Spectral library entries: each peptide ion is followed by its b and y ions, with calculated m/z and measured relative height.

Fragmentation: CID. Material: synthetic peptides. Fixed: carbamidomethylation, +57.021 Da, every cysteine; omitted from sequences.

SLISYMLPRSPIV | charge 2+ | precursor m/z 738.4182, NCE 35
328.223 = 60 "y3+"
415.255 = 70 "y4+"
531.294 = 30 "b9++"
564.303 = 60 "b5+"
571.356 = 60 "y5+"
574.810 = 40 "b10++"
581.818 = 40 "y10++"
623.337 = 250 "b11++"
638.360 = 20 "y11++"
668.409 = 1000 "y6+"
679.879 = 870 "b12++"
695.343 = 230 "b6+"
781.493 = 220 "y7+"
808.427 = 460 "b7+"
905.480 = 40 "b8+"
1061.581 = 150 "b9+"
1148.613 = 150 "b10+"
1245.666 = 20 "b11+"

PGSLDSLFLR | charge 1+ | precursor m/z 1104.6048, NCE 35
435.271 = 20 "y3+"
470.225 = 110 "b5+"
548.355 = 30 "y4+"
557.257 = 10 "b6+"
635.388 = 1000 "y5+"
670.341 = 20 "b7+"
750.414 = 40 "y6+"
817.409 = 40 "b8+"
863.499 = 10 "y7+"
930.493 = 40 "b9+"
950.531 = 60 "y8+"
1007.552 = 30 "y9+"

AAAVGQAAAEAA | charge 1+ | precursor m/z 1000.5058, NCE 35
498.267 = 40 "b6+"
569.304 = 110 "b7+"
640.341 = 140 "b8+"
688.326 = 50 "y8+"
711.378 = 230 "b9+"
787.394 = 40 "y9+"
840.421 = 740 "b10+"
858.432 = 50 "y10+"
911.458 = 1000 "b11+"
929.469 = 30 "y11+"

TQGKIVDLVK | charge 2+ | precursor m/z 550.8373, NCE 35
230.114 = 190 "b2+"
246.181 = 80 "y2+"
287.135 = 60 "b3+"
314.195 = 20 "b6++"
359.265 = 310 "y3+"
371.708 = 10 "b7++"
407.773 = 60 "y7++"
415.230 = 60 "b4+"
428.250 = 90 "b8++"
436.284 = 170 "y8++"
474.292 = 150 "y4+"
477.785 = 60 "b9++"
500.314 = 120 "y9++"
528.314 = 380 "b5+"
573.361 = 210 "y5+"
627.382 = 200 "b6+"
686.445 = 420 "y6+"
742.409 = 430 "b7+"
814.540 = 120 "y7+"
855.493 = 170 "b8+"
871.561 = 1000 "y8+"
954.562 = 210 "b9+"

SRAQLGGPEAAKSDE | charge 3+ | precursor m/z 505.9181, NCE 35
148.060 = 10 "y1+"
244.140 = 10 "b2+"
263.087 = 20 "y2+"
278.664 = 30 "b5++"
307.174 = 30 "b6++"
310.648 = 30 "y6++"
315.178 = 20 "b3+"
335.685 = 60 "b7++"
350.119 = 50 "y3+"
375.169 = 50 "y7++"
384.212 = 60 "b8++"
423.696 = 1000 "y8++"
443.236 = 260 "b4+"
448.733 = 260 "b9++"
452.206 = 450 "y9++"
478.214 = 200 "y4+"
480.717 = 210 "y10++"
484.251 = 770 "b10++"
519.770 = 180 "b11++"
537.259 = 130 "y11++"
549.251 = 440 "y5+"
556.320 = 210 "b5+"
583.817 = 90 "b12++"
601.288 = 40 "y12++"
613.342 = 320 "b6+"
620.289 = 380 "y6+"
627.333 = 70 "b13++"
636.807 = 180 "y13++"
670.363 = 610 "b7+"
684.847 = 420 "b14++"
714.857 = 40 "y14++"
749.331 = 60 "y7+"
846.384 = 80 "y8+"
896.458 = 10 "b9+"
903.405 = 30 "y9+"
960.427 = 20 "y10+"
1038.533 = 10 "b11+"

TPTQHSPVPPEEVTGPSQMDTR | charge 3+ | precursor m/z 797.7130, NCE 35
276.167 = 70 "y2+"
300.155 = 10 "b3+"
326.656 = 10 "b6++"
369.166 = 20 "y6++"
391.194 = 10 "y3+"
417.692 = 40 "y7++"
424.717 = 20 "b8++"
428.214 = 20 "b4+"
446.203 = 50 "y8++"
473.243 = 40 "b9++"
496.727 = 50 "y9++"
522.234 = 30 "y4+"
546.261 = 20 "y10++"
565.273 = 20 "b5+"
586.291 = 50 "b11++"
610.782 = 40 "y11++"
650.293 = 130 "y5+"
652.305 = 90 "b6+"
700.346 = 400 "b13++"
723.830 = 50 "y13++"
737.325 = 80 "y6+"
749.358 = 40 "b7+"
750.870 = 440 "b14++"
772.357 = 1000 "y14++"
779.381 = 630 "b15++"
821.891 = 30 "y15++"
827.907 = 20 "b16++"
834.377 = 270 "y7+"
848.426 = 570 "b8+"
870.417 = 30 "y16++"
871.423 = 30 "b17++"
891.399 = 370 "y8+"
913.933 = 20 "y17++"
935.453 = 50 "b18++"
945.479 = 20 "b9+"
982.463 = 30 "y18++"
992.447 = 280 "y9+"
1000.973 = 50 "b19++"
1046.492 = 20 "y19++"
1058.486 = 140 "b20++"
1091.515 = 30 "y10+"
1097.016 = 10 "y20++"
1109.010 = 30 "b21++"
1171.574 = 20 "b11+"
1220.558 = 30 "y11+"
1300.617 = 30 "b12+"
1399.685 = 30 "b13+"
1446.653 = 20 "y13+"
1500.733 = 10 "b14+"
1557.754 = 30 "b15+"

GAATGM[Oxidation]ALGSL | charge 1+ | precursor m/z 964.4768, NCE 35
389.239 = 56 "y4+"
460.277 = 56 "y5+"
505.208 = 111 "b6+"
576.245 = 241 "b7+"
607.312 = 296 "y6+"
664.333 = 259 "y7+"
689.329 = 1000 "b8+"
746.350 = 444 "b9+"
765.381 = 463 "y8+"
833.382 = 981 "b10+"
836.418 = 444 "y9+"
907.455 = 56 "y10+"

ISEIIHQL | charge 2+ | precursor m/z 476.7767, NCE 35
201.123 = 360 "b2+"
260.160 = 80 "y2+"
312.197 = 260 "y5++"
330.166 = 230 "b3+"
347.200 = 10 "b6++"
376.719 = 50 "y6++"
397.219 = 620 "y3+"
411.229 = 240 "b7++"
420.235 = 70 "y7++"
443.250 = 420 "b4+"
510.303 = 720 "y4+"
556.334 = 180 "b5+"
623.388 = 460 "y5+"
693.393 = 80 "b6+"
752.430 = 1000 "y6+"
821.452 = 100 "b7+"
839.462 = 480 "y7+"

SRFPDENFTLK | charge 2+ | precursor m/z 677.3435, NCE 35
244.140 = 70 "b2+"
260.197 = 220 "y2+"
302.148 = 10 "b5++"
311.682 = 20 "y5++"
361.245 = 80 "y3+"
366.669 = 10 "b6++"
376.203 = 20 "y6++"
391.209 = 60 "b3+"
423.691 = 90 "b7++"
482.243 = 230 "y8++"
488.262 = 50 "b4+"
497.225 = 150 "b8++"
508.313 = 150 "y4+"
547.749 = 200 "b9++"
555.777 = 60 "y9++"
603.289 = 600 "b5+"
604.291 = 240 "b10++"
622.356 = 150 "y5+"
633.828 = 60 "y10++"
732.331 = 170 "b6+"
751.398 = 360 "y6+"
846.374 = 150 "b7+"
866.425 = 30 "y7+"
963.478 = 170 "y8+"
993.442 = 180 "b8+"
1094.490 = 780 "b9+"
1110.547 = 110 "y9+"
1207.574 = 1000 "b10+"

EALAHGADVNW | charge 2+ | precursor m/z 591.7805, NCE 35
201.087 = 40 "b2+"
205.097 = 310 "y1+"
314.171 = 30 "b3+"
319.140 = 450 "y2+"
383.180 = 10 "b8++"
385.208 = 70 "b4+"
399.680 = 20 "y7++"
418.208 = 80 "y3+"
432.714 = 20 "b9++"
435.199 = 10 "y8++"
489.736 = 350 "b10++"
491.741 = 90 "y9++"
522.267 = 70 "b5+"
527.259 = 160 "y10++"
533.235 = 120 "y4+"
579.289 = 40 "b6+"
650.326 = 160 "b7+"
661.294 = 30 "y6+"
765.353 = 180 "b8+"
798.353 = 50 "y7+"
864.421 = 910 "b9+"
869.390 = 50 "y8+"
978.464 = 1000 "b10+"
982.474 = 70 "y9+"
1053.511 = 30 "y10+"

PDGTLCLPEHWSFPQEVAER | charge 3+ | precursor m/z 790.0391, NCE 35
237.637 = 10 "y4++"
270.108 = 40 "b3+"
302.158 = 20 "y5++"
304.162 = 10 "y2+"
371.156 = 60 "b4+"
375.199 = 70 "y3+"
414.714 = 190 "y7++"
474.267 = 80 "y4+"
484.240 = 60 "b5+"
488.248 = 70 "y8++"
531.764 = 50 "y9++"
560.758 = 210 "b10++"
603.310 = 120 "y5+"
624.804 = 60 "y10++"
644.271 = 200 "b6+"
653.798 = 90 "b11++"
693.333 = 230 "y11++"
697.314 = 90 "b12++"
731.368 = 100 "y6+"
757.355 = 340 "b7+"
770.848 = 190 "b13++"
806.381 = 450 "y13++"
819.375 = 40 "b14++"
828.421 = 1000 "y7+"
854.408 = 30 "b8+"
862.923 = 360 "y14++"
883.404 = 20 "b15++"
942.939 = 620 "y15++"
947.925 = 70 "b16++"
975.489 = 320 "y8+"
983.450 = 140 "b9+"
997.459 = 40 "b17++"
999.481 = 570 "y16++"
1032.978 = 20 "b18++"
1050.004 = 70 "y17++"
1062.521 = 510 "y9+"
1078.515 = 530 "y18++"
1097.499 = 50 "b19++"
1120.509 = 160 "b10+"
1136.029 = 340 "y19++"
1248.601 = 160 "y10+"
1540.689 = 90 "b13+"
1611.755 = 30 "y13+"

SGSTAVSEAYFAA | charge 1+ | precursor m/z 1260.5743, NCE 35
503.246 = 30 "b6+"
671.304 = 10 "y6+"
719.321 = 50 "b8+"
758.336 = 50 "y7+"
790.358 = 110 "b9+"
857.404 = 30 "y8+"
928.441 = 20 "y9+"
953.421 = 260 "b10+"
1100.490 = 570 "b11+"
1171.527 = 1000 "b12+"